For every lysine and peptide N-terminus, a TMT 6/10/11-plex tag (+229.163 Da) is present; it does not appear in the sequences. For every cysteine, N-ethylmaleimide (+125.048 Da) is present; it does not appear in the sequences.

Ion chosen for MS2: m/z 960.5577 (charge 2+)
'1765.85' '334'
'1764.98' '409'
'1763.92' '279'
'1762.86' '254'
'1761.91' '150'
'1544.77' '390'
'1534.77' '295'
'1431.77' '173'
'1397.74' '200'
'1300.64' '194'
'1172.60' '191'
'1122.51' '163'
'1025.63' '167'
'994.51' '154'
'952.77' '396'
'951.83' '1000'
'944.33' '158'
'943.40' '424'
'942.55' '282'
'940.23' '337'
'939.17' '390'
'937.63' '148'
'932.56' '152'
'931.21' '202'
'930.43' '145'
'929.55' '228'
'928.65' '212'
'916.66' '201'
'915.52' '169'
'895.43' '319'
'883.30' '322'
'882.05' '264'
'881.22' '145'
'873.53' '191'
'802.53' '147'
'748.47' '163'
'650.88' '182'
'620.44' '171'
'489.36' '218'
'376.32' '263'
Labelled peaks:
376.32 → y1 +K
489.36 → y2 +L
620.44 → y3 +M
748.47 → y4 +Q
895.43 → y5 +F
994.51 → y6 +V
1122.51 → y7 +Q
1397.74 → y9 +FQ
1534.77 → y10 +H
1025.63 → b6
1172.60 → b7 +F
1300.64 → b8 +Q
650.88 → b8(2+)
1431.77 → b9 +M
1544.77 → b10 +L
951.83 → precursor-H2O(2+)
Plausible peptides:
- RHFQQVFQMLK 0.99
Precursor error: +2.0 ppm; Bond coverage: 9 of 10

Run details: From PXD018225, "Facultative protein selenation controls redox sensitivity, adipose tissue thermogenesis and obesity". The material is from Mus musculus. The proteins had been digested by trypsin. Mass spectrometer LTQ Orbitrap Velos, fragmentation CID. Expect fragment mass errors of up to 0.5 m/z.